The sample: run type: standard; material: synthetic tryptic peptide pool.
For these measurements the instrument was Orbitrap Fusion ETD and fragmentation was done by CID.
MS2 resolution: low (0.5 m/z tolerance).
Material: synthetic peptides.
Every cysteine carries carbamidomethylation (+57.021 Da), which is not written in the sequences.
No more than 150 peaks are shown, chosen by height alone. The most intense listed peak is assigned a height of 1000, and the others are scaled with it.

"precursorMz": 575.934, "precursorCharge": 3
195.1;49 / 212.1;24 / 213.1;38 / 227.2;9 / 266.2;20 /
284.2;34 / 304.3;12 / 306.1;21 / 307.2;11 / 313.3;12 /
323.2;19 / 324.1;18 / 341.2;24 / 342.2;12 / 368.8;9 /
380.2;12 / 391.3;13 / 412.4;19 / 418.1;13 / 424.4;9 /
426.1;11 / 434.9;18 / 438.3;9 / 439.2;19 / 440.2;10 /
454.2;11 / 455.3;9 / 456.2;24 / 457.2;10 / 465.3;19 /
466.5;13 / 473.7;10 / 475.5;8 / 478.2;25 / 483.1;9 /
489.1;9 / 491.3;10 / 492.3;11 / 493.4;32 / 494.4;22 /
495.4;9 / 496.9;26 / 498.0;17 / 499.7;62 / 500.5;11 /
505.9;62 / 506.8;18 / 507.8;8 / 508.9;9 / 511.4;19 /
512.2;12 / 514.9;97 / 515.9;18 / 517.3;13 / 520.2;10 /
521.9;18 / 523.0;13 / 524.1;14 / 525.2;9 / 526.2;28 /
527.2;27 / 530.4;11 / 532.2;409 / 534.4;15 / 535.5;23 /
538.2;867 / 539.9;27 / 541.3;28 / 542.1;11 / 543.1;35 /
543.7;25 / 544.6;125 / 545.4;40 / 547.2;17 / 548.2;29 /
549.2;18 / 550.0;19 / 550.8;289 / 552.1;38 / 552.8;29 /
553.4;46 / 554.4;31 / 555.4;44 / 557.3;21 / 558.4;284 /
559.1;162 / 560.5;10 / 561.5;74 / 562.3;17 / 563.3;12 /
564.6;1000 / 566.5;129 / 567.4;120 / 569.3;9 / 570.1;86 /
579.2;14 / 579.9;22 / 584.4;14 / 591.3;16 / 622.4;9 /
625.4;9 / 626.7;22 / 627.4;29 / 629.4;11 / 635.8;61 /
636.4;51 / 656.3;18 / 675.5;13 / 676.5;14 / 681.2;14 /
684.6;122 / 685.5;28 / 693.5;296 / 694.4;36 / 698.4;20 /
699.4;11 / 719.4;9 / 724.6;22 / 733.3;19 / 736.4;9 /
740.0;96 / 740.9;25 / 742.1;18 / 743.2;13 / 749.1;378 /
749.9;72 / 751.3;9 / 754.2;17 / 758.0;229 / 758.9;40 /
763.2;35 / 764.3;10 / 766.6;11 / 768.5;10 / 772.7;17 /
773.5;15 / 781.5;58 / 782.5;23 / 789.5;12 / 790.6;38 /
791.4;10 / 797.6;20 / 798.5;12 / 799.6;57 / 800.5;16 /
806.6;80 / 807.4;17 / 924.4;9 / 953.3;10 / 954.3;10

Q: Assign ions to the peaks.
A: 284.2 y2 +HK, 514.9 y8++, 635.8 y10++ +LE, 693.5 y11++ +D, 758.0 y12++ +E, 806.6 y13++ +P, 538.2 y13+++, 212.1 b2 +NP, 341.2 b3 +E, 456.2 b4 +D, 493.4 y4-H2O, 684.6 y11-H2O++, 749.1 y12-H2O++, 195.1 b2-NH3, 570.1 parent-H2O+++, 457.2 b4 13C

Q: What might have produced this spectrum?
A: NPEDLECNENVKHK
Assignment confidence: 99%
Runners-up: none

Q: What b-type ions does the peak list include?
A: b2, b3 and b4.

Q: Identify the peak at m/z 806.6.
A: The peak at m/z 806.6 is y13++: the last 13 residues (PEDLECNENVKHK), charge 2+.

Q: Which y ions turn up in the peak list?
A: y2, y8, y10, y11, y12 and y13.